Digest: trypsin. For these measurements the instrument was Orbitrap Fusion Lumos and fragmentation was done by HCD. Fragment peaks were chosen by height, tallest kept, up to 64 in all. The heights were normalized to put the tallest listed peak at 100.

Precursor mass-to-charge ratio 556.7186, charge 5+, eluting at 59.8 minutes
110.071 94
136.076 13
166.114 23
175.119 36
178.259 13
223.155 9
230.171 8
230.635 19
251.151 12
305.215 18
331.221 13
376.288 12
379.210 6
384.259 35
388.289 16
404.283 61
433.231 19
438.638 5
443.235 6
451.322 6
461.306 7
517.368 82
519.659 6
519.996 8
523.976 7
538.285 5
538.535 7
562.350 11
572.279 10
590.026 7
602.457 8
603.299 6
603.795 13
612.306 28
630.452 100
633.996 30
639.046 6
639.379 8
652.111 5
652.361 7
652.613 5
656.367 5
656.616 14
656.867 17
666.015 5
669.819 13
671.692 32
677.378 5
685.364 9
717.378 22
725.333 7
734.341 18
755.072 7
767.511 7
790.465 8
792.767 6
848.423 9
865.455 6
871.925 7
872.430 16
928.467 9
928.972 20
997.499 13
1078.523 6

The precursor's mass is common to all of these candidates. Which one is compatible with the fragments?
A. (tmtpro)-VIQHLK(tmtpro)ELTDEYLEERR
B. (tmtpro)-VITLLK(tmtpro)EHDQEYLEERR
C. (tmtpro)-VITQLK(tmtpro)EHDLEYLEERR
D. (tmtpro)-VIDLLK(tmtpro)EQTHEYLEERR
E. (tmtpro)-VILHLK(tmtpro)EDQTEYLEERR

(E)
Matched b and y ions: 11 for A, 11 for B, 12 for C, 11 for D and 22 for E.

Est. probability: 0.99
What each peak is:
110.071: Imm-H
136.076: Imm-Y
166.114: y2++
175.119: y1
223.155: internal LH-CO
230.635: y3++
251.151: internal LH
305.215: intact tag
331.221: y2
376.288: a1
384.259: b4++
404.283: b1
433.231: y6++
443.235: y3-NH3
517.368: b2
519.659: b8+++
519.996: b8+++ 13C
562.350: b9+++
572.279: y4-NH3
602.457: a3
603.299: y9-H2O++
603.795: y9-NH3++
612.306: y9++
630.452: b3
633.996: y12+++
639.046: b11+++
639.379: b11+++ 13C
669.819: y10++
671.692: y13+++
677.378: internal K(tmtpro)ED
685.364: y5-NH3
717.378: y14+++
725.333: y11-H2O++
734.341: y11++
755.072: y15+++
767.511: b4
790.465: internal LK(tmtpro)ED
792.767: y16+++
848.423: y6-NH3
865.455: y6
1078.523: y8-NH3